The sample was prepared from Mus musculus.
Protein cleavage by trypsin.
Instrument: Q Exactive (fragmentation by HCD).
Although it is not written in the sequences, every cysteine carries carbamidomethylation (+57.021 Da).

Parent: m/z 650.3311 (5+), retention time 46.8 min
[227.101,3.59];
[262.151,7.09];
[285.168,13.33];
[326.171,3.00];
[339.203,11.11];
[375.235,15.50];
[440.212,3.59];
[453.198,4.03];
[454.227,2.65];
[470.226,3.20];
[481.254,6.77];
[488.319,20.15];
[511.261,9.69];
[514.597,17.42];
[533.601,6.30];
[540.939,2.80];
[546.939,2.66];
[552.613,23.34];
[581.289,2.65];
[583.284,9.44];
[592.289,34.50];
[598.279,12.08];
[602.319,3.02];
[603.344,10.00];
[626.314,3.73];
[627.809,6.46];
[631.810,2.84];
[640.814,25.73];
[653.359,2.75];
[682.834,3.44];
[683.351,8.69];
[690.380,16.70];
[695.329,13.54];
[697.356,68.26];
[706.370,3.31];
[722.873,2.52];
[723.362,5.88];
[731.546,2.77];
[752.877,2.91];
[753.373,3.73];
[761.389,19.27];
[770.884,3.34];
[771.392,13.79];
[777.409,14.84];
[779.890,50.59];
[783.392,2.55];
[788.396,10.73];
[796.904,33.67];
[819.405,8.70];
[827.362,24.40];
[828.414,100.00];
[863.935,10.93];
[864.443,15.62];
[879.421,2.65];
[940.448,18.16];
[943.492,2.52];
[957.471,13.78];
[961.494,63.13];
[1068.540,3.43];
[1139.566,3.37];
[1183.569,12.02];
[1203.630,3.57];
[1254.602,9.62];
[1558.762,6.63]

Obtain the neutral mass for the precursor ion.
3246.619 Da, obtained as 5 × (m/z − 1.00728).

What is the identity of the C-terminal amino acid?
Residue: arginine (R).

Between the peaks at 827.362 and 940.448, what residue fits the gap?
Gap: 113.086 | Match: leucine or isoleucine (L/I) | Residue mass: 113.084

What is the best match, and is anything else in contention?
RQPEGGSDLKDPLQAPPEEK(gg)PSSSDLISR 0.99

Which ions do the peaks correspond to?
y(2) 262.151, y(3) 375.235, y(4) 488.319, y(5) 603.344, y(6) 690.380, y(7) 777.409, y(8) 864.443, y(9) 961.494, y(9)^2+ 481.254, y(10) 1203.630, y(10)^2+ 602.319, y(13) 1558.762, y(13)^2+ 779.890, y(14)^2+ 828.414, y(14)^3+ 552.613, y(15)^2+ 863.935, b(2) 285.168, b(4) 511.261, b(8) 827.362, b(9) 940.448, b(10) 1068.540, b(11) 1183.569, b(11)^2+ 592.289, b(12)^2+ 640.814, b(13)^2+ 697.356, b(14)^2+ 761.389, b(15)^2+ 796.904, y(9)-18 943.492, y(13)-18^2+ 770.884, y(14)-18^2+ 819.405, b(11)-18^2+ 583.284, b(12)-18^2+ 631.810, b(14)-17^2+ 752.877, b(15)-17^2+ 788.396, internal PE 227.101, internal DPL 326.171, internal PLQ 339.203, internal PPEE 453.198, internal DPLQ 454.227, internal PEEK(gg) 598.279, b(14)-17^2+ iso1 753.373

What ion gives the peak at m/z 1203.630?
m/z 1203.630 represents y(10), namely the last 10 residues (KPSSSDLISR), charge 1+.

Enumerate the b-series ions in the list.
b2, b4, b8, b9, b10, b11, b12, b13, b14 and b15.

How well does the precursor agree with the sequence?
m/z (calc) = 650.3296; error = +2.3 ppm.

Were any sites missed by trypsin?
Missed cleavage count: 2; located after R1 and K10.